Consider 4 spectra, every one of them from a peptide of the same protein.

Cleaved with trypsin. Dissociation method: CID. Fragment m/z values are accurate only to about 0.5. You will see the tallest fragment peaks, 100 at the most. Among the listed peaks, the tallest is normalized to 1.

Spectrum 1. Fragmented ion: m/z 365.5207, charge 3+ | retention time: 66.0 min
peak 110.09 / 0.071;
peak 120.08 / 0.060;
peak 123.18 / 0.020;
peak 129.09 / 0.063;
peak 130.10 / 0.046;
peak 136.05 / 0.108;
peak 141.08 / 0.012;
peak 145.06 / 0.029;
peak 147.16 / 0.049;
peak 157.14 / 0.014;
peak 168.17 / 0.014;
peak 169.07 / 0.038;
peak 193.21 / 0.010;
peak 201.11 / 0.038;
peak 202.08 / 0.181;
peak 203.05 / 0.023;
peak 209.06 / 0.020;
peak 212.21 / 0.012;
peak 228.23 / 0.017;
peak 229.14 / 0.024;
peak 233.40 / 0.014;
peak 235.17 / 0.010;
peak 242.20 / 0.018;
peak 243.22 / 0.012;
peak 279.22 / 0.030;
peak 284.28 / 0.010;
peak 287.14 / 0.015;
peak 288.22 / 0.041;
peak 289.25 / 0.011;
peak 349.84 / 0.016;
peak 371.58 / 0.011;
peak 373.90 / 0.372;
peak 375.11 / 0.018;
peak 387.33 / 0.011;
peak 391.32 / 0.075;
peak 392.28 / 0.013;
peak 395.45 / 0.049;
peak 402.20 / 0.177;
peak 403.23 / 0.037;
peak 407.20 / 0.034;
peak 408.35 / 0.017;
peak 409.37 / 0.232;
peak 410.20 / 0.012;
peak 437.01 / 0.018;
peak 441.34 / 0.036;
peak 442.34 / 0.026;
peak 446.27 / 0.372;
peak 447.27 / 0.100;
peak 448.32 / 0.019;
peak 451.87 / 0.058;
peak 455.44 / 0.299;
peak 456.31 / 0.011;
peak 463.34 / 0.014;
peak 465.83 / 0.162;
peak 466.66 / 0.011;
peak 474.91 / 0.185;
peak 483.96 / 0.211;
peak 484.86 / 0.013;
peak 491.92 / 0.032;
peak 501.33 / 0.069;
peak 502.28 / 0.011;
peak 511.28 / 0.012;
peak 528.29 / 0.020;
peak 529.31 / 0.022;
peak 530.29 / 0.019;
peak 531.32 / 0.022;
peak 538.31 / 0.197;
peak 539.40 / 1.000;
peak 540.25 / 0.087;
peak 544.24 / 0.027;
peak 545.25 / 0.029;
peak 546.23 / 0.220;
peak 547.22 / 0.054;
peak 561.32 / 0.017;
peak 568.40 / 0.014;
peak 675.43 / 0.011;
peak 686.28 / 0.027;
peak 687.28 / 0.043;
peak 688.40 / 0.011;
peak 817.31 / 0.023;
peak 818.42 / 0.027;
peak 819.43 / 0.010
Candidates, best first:
1. QGYAHFMLK (confidence 99%)
Annotation: 539.40 b5-H2O | 373.90 y6++ | 455.44 y7++ | 409.37 b7-H2O++ | 483.96 y8++ | 538.31 y4 | 474.91 b8++ | 202.08 b4-H2O++ or b4-NH3++ | 402.20 b4-H2O | 465.83 b8-H2O++ | 136.05 immonium Y | 540.25 b5-H2O iso1 | 391.32 y3 | 110.09 immonium H | 129.09 y1-H2O | 120.08 immonium F | 147.16 y1 | 169.07 b2-NH3 | 279.22 b5++ | 392.28 y3 iso1

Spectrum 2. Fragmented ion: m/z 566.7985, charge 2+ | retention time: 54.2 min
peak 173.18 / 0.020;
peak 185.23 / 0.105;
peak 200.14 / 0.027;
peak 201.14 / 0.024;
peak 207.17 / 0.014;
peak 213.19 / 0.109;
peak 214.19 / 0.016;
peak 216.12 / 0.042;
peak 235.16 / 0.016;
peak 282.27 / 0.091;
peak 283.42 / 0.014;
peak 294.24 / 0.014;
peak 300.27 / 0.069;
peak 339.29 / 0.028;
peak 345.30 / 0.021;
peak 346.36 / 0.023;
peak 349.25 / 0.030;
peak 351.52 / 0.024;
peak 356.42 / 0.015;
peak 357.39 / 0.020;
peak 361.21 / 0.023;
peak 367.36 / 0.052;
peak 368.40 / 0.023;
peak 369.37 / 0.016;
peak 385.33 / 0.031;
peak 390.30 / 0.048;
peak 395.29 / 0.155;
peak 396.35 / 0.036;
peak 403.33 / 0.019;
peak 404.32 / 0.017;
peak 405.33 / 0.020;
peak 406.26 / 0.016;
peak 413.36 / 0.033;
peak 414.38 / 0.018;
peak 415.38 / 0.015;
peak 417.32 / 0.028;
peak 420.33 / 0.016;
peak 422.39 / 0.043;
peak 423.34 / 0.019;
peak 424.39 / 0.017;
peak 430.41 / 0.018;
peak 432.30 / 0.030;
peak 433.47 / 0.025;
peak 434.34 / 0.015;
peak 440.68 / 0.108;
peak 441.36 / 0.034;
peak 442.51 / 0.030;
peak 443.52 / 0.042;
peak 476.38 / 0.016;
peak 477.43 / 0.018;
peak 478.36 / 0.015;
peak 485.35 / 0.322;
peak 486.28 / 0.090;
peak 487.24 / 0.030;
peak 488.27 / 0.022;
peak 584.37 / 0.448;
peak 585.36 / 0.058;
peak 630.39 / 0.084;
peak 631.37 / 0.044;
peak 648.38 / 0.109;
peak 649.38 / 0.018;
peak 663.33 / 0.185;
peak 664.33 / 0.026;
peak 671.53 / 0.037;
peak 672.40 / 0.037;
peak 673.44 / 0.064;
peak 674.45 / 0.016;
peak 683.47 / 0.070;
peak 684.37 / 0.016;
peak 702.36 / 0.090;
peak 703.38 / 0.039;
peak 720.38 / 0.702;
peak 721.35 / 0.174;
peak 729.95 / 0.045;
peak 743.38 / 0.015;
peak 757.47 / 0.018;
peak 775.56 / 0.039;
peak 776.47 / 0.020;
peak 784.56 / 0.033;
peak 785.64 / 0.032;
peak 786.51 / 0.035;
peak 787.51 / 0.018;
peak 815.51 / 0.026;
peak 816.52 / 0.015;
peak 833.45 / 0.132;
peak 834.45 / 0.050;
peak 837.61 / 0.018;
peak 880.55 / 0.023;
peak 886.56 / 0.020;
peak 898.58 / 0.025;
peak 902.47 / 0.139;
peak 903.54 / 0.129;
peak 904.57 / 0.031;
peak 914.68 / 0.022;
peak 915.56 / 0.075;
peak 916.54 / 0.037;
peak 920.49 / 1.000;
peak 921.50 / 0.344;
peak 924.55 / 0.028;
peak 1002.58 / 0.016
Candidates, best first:
1. VISIGTGDNEK (confidence 99%)
Annotation: 920.49 y9 | 720.38 y7 | 921.50 y9 iso1 | 663.33 y6 | 721.35 y7 iso1 | 395.29 b4-H2O | 902.47 y9-H2O | 833.45 y8 | 213.19 b2 | 185.23 a2 | 282.27 b3-H2O | 702.36 y7-H2O | 300.27 b3 | 834.45 y8 iso1 | 390.30 y3 | 396.35 b4-H2O iso1 | 413.36 b4 | 385.33 a4 | 664.33 y6 iso1 | 815.51 y8-H2O | 816.52 y8-H2O iso1

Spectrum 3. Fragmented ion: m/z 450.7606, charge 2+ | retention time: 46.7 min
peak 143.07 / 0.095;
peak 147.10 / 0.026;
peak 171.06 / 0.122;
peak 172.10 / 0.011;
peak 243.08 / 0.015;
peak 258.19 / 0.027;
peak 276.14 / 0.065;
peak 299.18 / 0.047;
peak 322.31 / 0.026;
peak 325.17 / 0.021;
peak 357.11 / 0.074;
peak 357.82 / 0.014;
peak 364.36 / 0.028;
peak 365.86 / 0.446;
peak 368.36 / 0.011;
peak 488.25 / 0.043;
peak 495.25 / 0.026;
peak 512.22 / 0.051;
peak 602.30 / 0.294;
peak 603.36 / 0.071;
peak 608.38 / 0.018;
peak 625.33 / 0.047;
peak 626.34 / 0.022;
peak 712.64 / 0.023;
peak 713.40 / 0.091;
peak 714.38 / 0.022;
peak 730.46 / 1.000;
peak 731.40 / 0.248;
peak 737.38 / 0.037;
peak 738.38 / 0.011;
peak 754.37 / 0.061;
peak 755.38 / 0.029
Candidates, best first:
1. AVQNVLEK (confidence 99%)
Annotation: 730.46 y6 | 365.86 y6++ | 602.30 y5 | 731.40 y6 iso1 | 171.06 b2 | 143.07 a2 | 713.40 y6-NH3 | 603.36 y5 iso1 | 276.14 y2 | 754.37 b7 | 512.22 b5 | 299.18 b3 | 625.33 b6 | 488.25 y4 | 737.38 b7-NH3 | 755.38 b7 iso1 | 258.19 y2-H2O | 147.10 y1 | 495.25 b5-NH3 | 626.34 b6 iso1 | 714.38 y6-NH3 iso1 | 738.38 b7-NH3 iso1

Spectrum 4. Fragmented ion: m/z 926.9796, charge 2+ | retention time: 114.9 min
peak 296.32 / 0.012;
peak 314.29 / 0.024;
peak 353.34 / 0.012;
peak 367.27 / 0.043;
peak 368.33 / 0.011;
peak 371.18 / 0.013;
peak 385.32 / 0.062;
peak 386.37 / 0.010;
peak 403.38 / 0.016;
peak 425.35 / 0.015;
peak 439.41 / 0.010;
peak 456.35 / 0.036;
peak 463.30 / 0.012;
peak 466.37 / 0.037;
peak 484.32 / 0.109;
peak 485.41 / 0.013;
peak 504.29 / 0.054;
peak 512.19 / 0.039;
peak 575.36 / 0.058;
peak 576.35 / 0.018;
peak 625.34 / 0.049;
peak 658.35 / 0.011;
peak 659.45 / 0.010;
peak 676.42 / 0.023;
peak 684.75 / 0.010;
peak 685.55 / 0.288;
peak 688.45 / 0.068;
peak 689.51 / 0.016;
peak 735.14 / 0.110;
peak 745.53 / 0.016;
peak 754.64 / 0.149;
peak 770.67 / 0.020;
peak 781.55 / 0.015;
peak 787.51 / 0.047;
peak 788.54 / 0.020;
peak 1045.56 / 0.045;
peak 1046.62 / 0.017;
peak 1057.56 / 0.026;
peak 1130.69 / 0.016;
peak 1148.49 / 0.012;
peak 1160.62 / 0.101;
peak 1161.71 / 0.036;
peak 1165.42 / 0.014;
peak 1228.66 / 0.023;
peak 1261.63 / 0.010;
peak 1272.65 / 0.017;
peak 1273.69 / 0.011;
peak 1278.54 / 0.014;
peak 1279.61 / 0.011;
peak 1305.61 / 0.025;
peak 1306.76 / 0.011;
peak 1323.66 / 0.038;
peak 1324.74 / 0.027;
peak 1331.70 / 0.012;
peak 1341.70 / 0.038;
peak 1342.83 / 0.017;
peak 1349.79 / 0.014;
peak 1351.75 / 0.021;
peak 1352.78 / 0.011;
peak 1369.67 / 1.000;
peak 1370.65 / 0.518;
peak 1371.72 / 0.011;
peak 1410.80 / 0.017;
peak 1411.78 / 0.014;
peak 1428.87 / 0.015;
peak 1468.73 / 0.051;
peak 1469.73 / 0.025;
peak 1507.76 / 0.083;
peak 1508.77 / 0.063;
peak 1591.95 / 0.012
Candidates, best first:
1. SLLAVPSQM[+15.9949]EGVLSYDK (confidence 90%)
Annotation: 1369.67 y12 | 1370.65 y12 iso1 | 685.55 y12++ | 735.14 y13++ | 484.32 b5 | 385.32 b4 | 1468.73 y13 | 625.34 y5 | 367.27 b4-H2O | 512.19 y4 | 1341.70 b13 | 1323.66 b13-H2O | 466.37 b5-H2O | 456.35 a5 | 1057.56 y9 | 1469.73 y13 iso1 | 314.29 b3 | 1228.66 b12 | 676.42 y12-H2O++ | 1351.75 y12-H2O | 770.67 y14++ | 1342.83 b13 iso1 | 485.41 b5 iso1 | 368.33 b4-H2O iso1 | 1352.78 y12-H2O iso1 | 386.37 b4 iso1

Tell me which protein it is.
Glutamine--fructose-6-phosphate aminotransferase [isomerizing] (glmS, A0A1Z3N4T2, Bdellovibrio bacteriovorus).

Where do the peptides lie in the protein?
AVQNVLEK (144-151), QGYAHFMLK (246-254), SLLAVPSQMEGVLSYDK (456-472), VISIGTGDNEK (563-573).

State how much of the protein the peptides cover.
Covered residues: 45/628 (7%).